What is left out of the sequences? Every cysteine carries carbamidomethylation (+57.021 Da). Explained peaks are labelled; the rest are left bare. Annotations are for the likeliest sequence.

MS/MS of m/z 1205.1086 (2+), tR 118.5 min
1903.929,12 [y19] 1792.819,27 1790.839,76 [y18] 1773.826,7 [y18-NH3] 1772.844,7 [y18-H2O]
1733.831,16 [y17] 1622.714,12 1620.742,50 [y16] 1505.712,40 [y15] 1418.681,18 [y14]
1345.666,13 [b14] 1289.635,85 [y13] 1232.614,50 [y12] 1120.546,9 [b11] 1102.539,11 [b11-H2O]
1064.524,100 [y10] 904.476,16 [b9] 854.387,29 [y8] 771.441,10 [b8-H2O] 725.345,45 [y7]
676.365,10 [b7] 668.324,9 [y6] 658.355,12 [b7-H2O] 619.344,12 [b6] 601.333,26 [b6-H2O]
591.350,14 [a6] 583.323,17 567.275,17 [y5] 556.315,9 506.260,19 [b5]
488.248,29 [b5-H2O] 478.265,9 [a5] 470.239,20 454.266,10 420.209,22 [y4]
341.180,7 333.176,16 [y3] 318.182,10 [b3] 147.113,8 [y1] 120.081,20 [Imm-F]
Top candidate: LGFSTIGLDSEGPAPLEGTFSGEK
Match probability: 0.90
Other contenders: nothing close
Calculated monoisotopic mass: 2408.1747 Da | Precursor mass error: +11.6 ppm | Explained intensity: 89% | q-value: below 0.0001 | Precursor neutral mass: 2408.203 Da | Order not fixed by the main ion series: L1-F3, S4-T5, P13-A14, P15-L16, G22-E23

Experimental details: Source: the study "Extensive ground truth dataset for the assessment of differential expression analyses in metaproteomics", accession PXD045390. Digestion protease: trypsin. Spectra from Orbitrap Exploris 480, fragmentation method HCD.